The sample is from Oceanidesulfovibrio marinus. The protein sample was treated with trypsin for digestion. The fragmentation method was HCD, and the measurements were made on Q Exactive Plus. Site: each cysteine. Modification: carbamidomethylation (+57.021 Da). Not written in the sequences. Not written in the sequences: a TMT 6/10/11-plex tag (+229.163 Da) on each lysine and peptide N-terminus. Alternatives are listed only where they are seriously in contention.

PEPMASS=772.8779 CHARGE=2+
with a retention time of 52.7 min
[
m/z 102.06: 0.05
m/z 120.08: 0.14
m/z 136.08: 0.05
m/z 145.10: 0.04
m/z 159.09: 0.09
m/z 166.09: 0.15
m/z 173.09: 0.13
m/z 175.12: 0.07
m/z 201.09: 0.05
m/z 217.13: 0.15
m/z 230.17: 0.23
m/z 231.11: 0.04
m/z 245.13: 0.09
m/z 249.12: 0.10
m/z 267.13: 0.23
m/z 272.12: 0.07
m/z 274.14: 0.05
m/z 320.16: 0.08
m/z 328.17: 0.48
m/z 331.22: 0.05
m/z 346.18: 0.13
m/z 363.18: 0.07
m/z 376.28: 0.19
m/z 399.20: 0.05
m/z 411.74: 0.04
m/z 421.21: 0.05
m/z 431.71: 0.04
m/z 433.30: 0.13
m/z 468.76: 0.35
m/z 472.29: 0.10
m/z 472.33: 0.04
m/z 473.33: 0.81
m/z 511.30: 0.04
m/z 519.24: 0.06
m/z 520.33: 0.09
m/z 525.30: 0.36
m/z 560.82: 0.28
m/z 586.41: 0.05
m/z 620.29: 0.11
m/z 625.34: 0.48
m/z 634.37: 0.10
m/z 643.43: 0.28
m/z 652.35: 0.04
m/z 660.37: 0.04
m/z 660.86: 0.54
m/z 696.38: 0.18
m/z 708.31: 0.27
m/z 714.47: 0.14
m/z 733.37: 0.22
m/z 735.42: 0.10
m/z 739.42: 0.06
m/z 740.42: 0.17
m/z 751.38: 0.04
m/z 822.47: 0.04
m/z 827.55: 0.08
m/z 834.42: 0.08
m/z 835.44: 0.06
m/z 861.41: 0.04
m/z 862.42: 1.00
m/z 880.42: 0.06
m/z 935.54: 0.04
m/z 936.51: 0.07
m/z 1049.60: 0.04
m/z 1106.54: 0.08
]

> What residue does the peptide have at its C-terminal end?
F, that is, phenylalanine.

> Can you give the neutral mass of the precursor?
First m/z − 1.00728, then × 2: 1543.741 Da.

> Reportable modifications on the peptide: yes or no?
No, nothing to report.

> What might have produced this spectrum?
CETLEPFTATF (firm, 99%)

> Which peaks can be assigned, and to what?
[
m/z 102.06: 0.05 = E immonium
m/z 120.08: 0.14 = F immonium
m/z 136.08: 0.05 = ?
m/z 145.10: 0.04 = ?
m/z 159.09: 0.09 = ?
m/z 166.09: 0.15 = y1
m/z 173.09: 0.13 = ?
m/z 175.12: 0.07 = ?
m/z 201.09: 0.05 = ?
m/z 217.13: 0.15 = ?
m/z 230.17: 0.23 = intact tag
m/z 231.11: 0.04 = ?
m/z 245.13: 0.09 = ?
m/z 249.12: 0.10 = y2-H2O
m/z 267.13: 0.23 = y2
m/z 272.12: 0.07 = ?
m/z 274.14: 0.05 = internal TAT
m/z 320.16: 0.08 = y3-H2O
m/z 328.17: 0.48 = internal PFT-H2O
m/z 331.22: 0.05 = ?
m/z 346.18: 0.13 = internal PFT
m/z 363.18: 0.07 = ?
m/z 376.28: 0.19 = ?
m/z 399.20: 0.05 = ?
m/z 411.74: 0.04 = ?
m/z 421.21: 0.05 = y4-H2O
m/z 431.71: 0.04 = ?
m/z 433.30: 0.13 = ?
m/z 468.76: 0.35 = ?
m/z 472.29: 0.10 = ?
m/z 472.33: 0.04 = ?
m/z 473.33: 0.81 = ?
m/z 511.30: 0.04 = ?
m/z 519.24: 0.06 = b2
m/z 520.33: 0.09 = ?
m/z 525.30: 0.36 = ?
m/z 560.82: 0.28 = ?
m/z 586.41: 0.05 = ?
m/z 620.29: 0.11 = b3
m/z 625.34: 0.48 = ?
m/z 634.37: 0.10 = ?
m/z 643.43: 0.28 = ?
m/z 652.35: 0.04 = ?
m/z 660.37: 0.04 = ?
m/z 660.86: 0.54 = ?
m/z 696.38: 0.18 = ?
m/z 708.31: 0.27 = ?
m/z 714.47: 0.14 = ?
m/z 733.37: 0.22 = b4
m/z 735.42: 0.10 = ?
m/z 739.42: 0.06 = ?
m/z 740.42: 0.17 = ?
m/z 751.38: 0.04 = ?
m/z 822.47: 0.04 = ?
m/z 827.55: 0.08 = ?
m/z 834.42: 0.08 = a5
m/z 835.44: 0.06 = ?
m/z 861.41: 0.04 = ?
m/z 862.42: 1.00 = b5
m/z 880.42: 0.06 = ?
m/z 935.54: 0.04 = ?
m/z 936.51: 0.07 = ?
m/z 1049.60: 0.04 = ?
m/z 1106.54: 0.08 = b7
]

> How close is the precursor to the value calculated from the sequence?
The theoretical value, m/z 772.8788, yields a relative error of -1.2 ppm.